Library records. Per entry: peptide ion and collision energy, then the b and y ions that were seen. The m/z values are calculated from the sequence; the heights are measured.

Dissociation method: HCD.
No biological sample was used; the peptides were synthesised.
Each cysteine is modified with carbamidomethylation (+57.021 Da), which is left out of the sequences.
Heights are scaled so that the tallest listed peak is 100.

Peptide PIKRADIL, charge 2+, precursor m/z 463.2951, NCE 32
pk 132.1019 20 "y1",
pk 211.1441 12 "b2",
pk 245.1860 6 "y2",
pk 341.2057 78 "b6++",
pk 358.2267 2 "y6++",
pk 397.7478 33 "b7++",
pk 414.7687 5 "y7++",
pk 495.3402 3 "b4",
pk 566.3773 2 "b5",
pk 587.3511 10 "y5",
pk 681.4042 48 "b6",
pk 715.4461 100 "y6",
pk 794.4883 15 "b7",
pk 828.5302 55 "y7"

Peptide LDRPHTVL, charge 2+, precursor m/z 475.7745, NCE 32
pk 132.1019 9 "y1",
pk 229.1183 3 "b2",
pk 231.1703 12 "y2",
pk 310.1692 55 "b5++",
pk 360.6930 100 "b6++",
pk 361.7190 1 "y6++",
pk 385.2194 16 "b3",
pk 410.2272 21 "b7++",
pk 419.2325 5 "y7++",
pk 469.2769 2 "y4",
pk 482.2722 3 "b4",
pk 619.3311 59 "b5",
pk 720.3787 23 "b6",
pk 722.4308 3 "y6",
pk 819.4471 9 "b7",
pk 837.4577 10 "y7"

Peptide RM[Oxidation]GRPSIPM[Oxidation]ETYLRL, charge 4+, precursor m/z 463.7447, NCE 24
pk 132.1019 2 "y1",
pk 282.6788 3 "y4++",
pk 288.2030 4 "y2",
pk 304.5009 10 "b8+++",
pk 333.2027 3 "y5++",
pk 351.1792 2 "b6++",
pk 353.5126 8 "b9+++",
pk 396.5269 6 "b10+++",
pk 401.2871 25 "y3",
pk 407.7213 100 "b7++",
pk 430.2094 15 "b11+++",
pk 456.2476 2 "b8++",
pk 519.7681 7 "y8++",
pk 529.7653 32 "b9++",
pk 564.3504 53 "y4",
pk 594.2866 26 "b10++",
pk 644.8105 8 "b11++",
pk 665.3981 21 "y5",
pk 726.3421 2 "b12++",
pk 794.4407 15 "y6"

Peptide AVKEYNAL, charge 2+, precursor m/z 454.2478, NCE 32
pk 132.1019 100 "y1",
pk 171.1128 30 "b2",
pk 203.1390 32 "y2",
pk 299.2078 6 "b3",
pk 317.1819 2 "y3",
pk 353.1819 6 "b6++",
pk 388.7005 2 "b7++",
pk 428.2504 22 "b4",
pk 480.2453 11 "y4",
pk 591.3137 18 "b5",
pk 705.3566 30 "b6",
pk 737.3828 32 "y6",
pk 776.3937 13 "b7",
pk 836.4512 3 "y7"

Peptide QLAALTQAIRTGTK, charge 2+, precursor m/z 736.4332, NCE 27
pk 147.1128 12 "y1",
pk 242.1499 43 "b2",
pk 313.1870 22 "b3",
pk 384.2242 39 "b4",
pk 406.2296 15 "y4",
pk 562.3307 15 "y5",
pk 580.3433 14 "y11++",
pk 615.8619 45 "y12++",
pk 672.4039 14 "y13++",
pk 746.4519 41 "y7",
pk 874.5105 38 "y8",
pk 975.5582 100 "y9",
pk 1088.6422 63 "y10",
pk 1159.6793 61 "y11",
pk 1230.7164 84 "y12"